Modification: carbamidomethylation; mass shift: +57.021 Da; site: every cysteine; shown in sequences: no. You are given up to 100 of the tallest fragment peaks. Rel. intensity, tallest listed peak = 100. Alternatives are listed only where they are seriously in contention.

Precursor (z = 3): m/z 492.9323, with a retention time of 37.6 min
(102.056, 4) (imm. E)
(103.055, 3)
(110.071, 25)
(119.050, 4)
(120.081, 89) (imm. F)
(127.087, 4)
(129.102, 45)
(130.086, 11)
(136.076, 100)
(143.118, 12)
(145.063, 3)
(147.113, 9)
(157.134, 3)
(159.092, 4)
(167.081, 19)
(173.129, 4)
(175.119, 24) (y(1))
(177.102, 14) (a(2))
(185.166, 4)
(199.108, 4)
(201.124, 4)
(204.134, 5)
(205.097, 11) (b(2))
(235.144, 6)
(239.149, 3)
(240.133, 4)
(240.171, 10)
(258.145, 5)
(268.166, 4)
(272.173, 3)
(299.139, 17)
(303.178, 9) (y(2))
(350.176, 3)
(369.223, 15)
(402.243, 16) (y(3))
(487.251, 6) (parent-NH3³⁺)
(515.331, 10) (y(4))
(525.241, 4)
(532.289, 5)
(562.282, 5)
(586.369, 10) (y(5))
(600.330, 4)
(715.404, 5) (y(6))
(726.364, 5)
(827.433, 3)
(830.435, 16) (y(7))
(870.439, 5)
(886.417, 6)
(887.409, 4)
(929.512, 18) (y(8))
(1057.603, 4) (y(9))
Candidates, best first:
1. FGSQKVDEALVQR (99%)
PTMs: none
Calculated monoisotopic mass: 1475.7732 Da
Intensity explained: 39%
Cleavages seen: 10 of 12
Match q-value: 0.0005
Source protein: Tryptophan--tRNA ligase, cytoplasmic (DPMN_097311, A0A9D4R5M3)
Position in protein: 46-58
Species: Dreissena polymorpha
Neutral mass: 1475.775 Da
Residues whose order the peaks leave open: F1-G2, S3-Q4

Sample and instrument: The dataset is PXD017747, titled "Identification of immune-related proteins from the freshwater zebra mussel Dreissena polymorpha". The sample is from Dreissena polymorpha. Digestion of the proteins employed trypsin. The measurements were made on Q Exactive HF.